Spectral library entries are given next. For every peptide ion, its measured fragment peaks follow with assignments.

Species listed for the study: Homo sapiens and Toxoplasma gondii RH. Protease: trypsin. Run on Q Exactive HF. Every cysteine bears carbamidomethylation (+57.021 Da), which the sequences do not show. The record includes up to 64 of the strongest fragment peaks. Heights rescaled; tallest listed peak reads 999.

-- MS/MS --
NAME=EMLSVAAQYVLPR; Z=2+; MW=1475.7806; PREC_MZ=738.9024
mass/charge, I, annotation
120.081, 24, 
129.103, 18, 
136.076, 26, imm. Y
175.119, 33, y1
201.124, 33, internal LS
210.026, 22, 
233.096, 50, a2
255.145, 17, y2-NH3
261.091, 49, b2
263.140, 60, internal YV
272.172, 73, y2
371.157, 19, 
385.257, 35, y3
425.183, 46, 
443.197, 49, b4-H2O
471.294, 195, 
484.324, 26, y4
511.246, 17, 
527.256, 19, 
531.287, 20, 
533.273, 17, 
555.244, 27, 
567.307, 19, 
579.330, 25, 
588.307, 19, 
602.298, 24, 
613.319, 19, 
620.307, 20, 
628.346, 141, 
643.352, 120, 
647.388, 106, y5
683.343, 41, 
689.330, 19, 
704.287, 17, 
708.372, 28, 
723.374, 36, 
728.328, 19, 
741.422, 35, 
746.377, 28, 
751.386, 28, 
756.433, 150, 
775.452, 127, y6
779.400, 24, 
783.357, 24, 
791.411, 33, 
797.385, 21, 
814.398, 72, 
829.403, 35, 
846.486, 437, y7
869.509, 38, 
873.441, 26, 
917.522, 999, y8
922.456, 40, 
927.490, 31, 
942.514, 240, 
982.596, 39, 
1000.476, 38, 
1016.593, 291, y9
1023.497, 39, 
1055.605, 182, 
1103.624, 771, y10
1216.712, 225, y11
1271.663, 102, 
1289.631, 60, 
Confidence: almost certain

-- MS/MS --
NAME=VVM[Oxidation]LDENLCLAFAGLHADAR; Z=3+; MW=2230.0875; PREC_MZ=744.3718
mass/charge, I, annotation
120.081, 53, imm. F
136.076, 34, 
171.150, 39, a2
175.120, 37, y1
199.145, 32, b2
246.156, 91, y2
260.198, 35, 
346.180, 84, b3
359.121, 29, internal DEN
362.135, 58, 
376.154, 33, internal M[Oxidation]LD
432.217, 36, y4
456.319, 70, 
472.203, 28, internal LDEN
479.248, 31, y9^2
500.184, 27, 
503.294, 27, 
507.266, 31, 
559.300, 38, 
569.282, 110, y5
613.274, 38, 
616.378, 49, 
628.363, 76, 
638.311, 90, 
657.314, 27, 
662.328, 28, 
673.394, 54, 
674.897, 43, 
682.365, 49, y6
686.359, 29, 
687.888, 47, 
689.326, 28, 
696.311, 28, 
704.335, 44, 
706.366, 34, 
710.337, 40, 
732.326, 78, 
736.376, 32, 
739.389, 404, y7
767.408, 32, 
777.400, 63, 
780.268, 47, 
800.394, 70, 
802.433, 89, 
810.421, 415, y8
823.397, 39, 
866.440, 52, 
870.394, 44, 
874.455, 233, 
887.456, 64, 
894.429, 49, 
897.458, 51, 
901.448, 45, 
905.459, 144, 
915.522, 193, 
946.494, 61, 
957.495, 726, y9
1004.518, 80, 
1012.502, 63, 
1028.526, 999, y10
1079.559, 75, 
1123.552, 179, 
1141.608, 477, y11
1301.641, 605, y12
Confidence: almost certain

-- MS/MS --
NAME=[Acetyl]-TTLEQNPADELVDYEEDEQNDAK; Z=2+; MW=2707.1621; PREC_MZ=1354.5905
mass/charge, I, annotation
209.092, 27, 
218.151, 38, y2
227.103, 115, b2-H2O
240.098, 27, 
243.135, 38, internal LE
284.123, 54, internal PAD
330.202, 71, a3
333.178, 29, y3
340.187, 170, b3-H2O
344.185, 48, internal TLE
354.140, 62, internal EQN-H2O
358.198, 335, b3
372.149, 45, internal EQN
398.166, 26, internal NPAD
413.167, 137, internal PADE
447.219, 158, y4
451.218, 39, 
469.228, 44, b4-H2O
487.241, 327, b4
498.256, 42, 
508.228, 70, 
509.191, 35, 
523.228, 25, 
526.250, 202, internal PADEL
537.177, 45, 
558.257, 100, y5-NH3
575.282, 184, y5
579.275, 35, 
586.284, 32, 
597.320, 37, 
602.207, 25, 
607.306, 29, 
614.313, 96, 
625.316, 98, internal PADELV
638.240, 35, 
640.293, 61, 
652.216, 28, 
684.324, 42, 
686.306, 140, y6-H2O
694.309, 31, 
704.323, 372, y6
712.318, 225, b6-NH3
729.343, 477, b6
740.348, 229, 
781.247, 37, 
802.320, 61, y7-NH3
819.349, 437, y7
860.288, 44, 
880.399, 178, b8-NH3
897.393, 50, 
903.396, 53, 
930.372, 111, 
948.391, 499, y8
995.435, 69, b9-NH3
1059.415, 218, y9-H2O
1073.108, 74, 
1077.434, 670, y9
1135.874, 88, 
1240.497, 999, y10
1338.495, 289, y11-NH3
1454.585, 957, y12
1567.679, 439, y13
1696.734, 361, y14
1811.734, 465, y15
Confidence: almost certain

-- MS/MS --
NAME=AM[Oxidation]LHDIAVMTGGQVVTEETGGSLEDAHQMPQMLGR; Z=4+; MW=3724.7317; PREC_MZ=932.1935
mass/charge, I, annotation
479.229, 227, 
563.293, 149, 
592.316, 175, 
676.380, 175, 
697.331, 171, b6
701.378, 681, y6
720.860, 118, b14^2
739.381, 252, 
745.393, 101, 
763.404, 100, 
768.374, 396, b7
785.377, 152, 
793.373, 298, 
806.884, 142, y14^2
832.414, 421, y7
842.390, 106, 
863.906, 384, y16^2
867.444, 999, b8
876.431, 89, b17-H2O^2
886.448, 314, 
894.447, 269, 
896.435, 102, 
904.444, 102, 
905.414, 191, y17-H2O^2
914.431, 493, y17^2
921.454, 86, 
926.459, 94, 
943.448, 104, y8-NH3
960.478, 545, y8
965.485, 348, 
970.446, 133, y18-NH3^2
978.950, 367, y18^2
993.549, 100, 
996.454, 198, 
998.480, 686, b9
1007.508, 96, 
1014.511, 224, 
1044.465, 130, 
1062.502, 112, 
1072.558, 98, 
1079.522, 543, 
1081.512, 208, b10-H2O
1085.005, 241, y20-H2O^2
1090.509, 94, 
1093.996, 871, y20^2
1097.535, 641, y9
1099.525, 272, b10
1101.553, 360, 
1110.531, 111, 
1122.560, 120, 
1133.525, 263, 
1143.529, 542, y21^2
1150.555, 704, 
1153.563, 223, 
1158.567, 605, 
1168.567, 491, y10
1193.073, 147, y22^2
1207.593, 956, 
1273.587, 752, 
1283.607, 354, y11
1341.632, 383, b13
1374.651, 171, b27-H2O^2
1412.628, 262, y12
1585.729, 507, 
Confidence: almost certain